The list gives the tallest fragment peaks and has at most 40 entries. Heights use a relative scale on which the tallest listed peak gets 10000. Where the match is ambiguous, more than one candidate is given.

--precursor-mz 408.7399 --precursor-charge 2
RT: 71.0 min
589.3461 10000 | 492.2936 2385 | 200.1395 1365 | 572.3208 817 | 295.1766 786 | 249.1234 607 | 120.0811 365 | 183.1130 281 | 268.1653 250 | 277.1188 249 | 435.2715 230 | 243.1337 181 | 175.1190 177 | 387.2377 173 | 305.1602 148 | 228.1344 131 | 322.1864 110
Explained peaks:
ion	m/z
y1	175.1190
y2	322.1864
y3	435.2715
y4	492.2936
y5	589.3461
y5^2	295.1766
b2	228.1344
y2-NH3	305.1602
y5-NH3	572.3208
a2	200.1395
internal LPG	268.1653
imm F	120.0811
Proposed sequence: NLPGLFR
Assignment confidence: 99%
Modifications: none; Precursor mass error: -0.2 ppm; Share of listed intensity explained: 92%; Cleavages seen: 5 of 6; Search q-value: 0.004; From protein: Fibrillin-1 (FBN1, P35555); Position in protein: 1463-1469; Organism: Homo sapiens; Peptide ends: one end was not made by the enzyme; Residues the ladder does not order: N1-L2

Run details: The biological material was derived from Homo sapiens. Recorded for this sample: clinical group: ovarian cancer metastasis; extract: ECM enrichment, urea solubilization, trypsin digest. The enzyme used for digestion was trypsin. Note that the instrument was Q Exactive.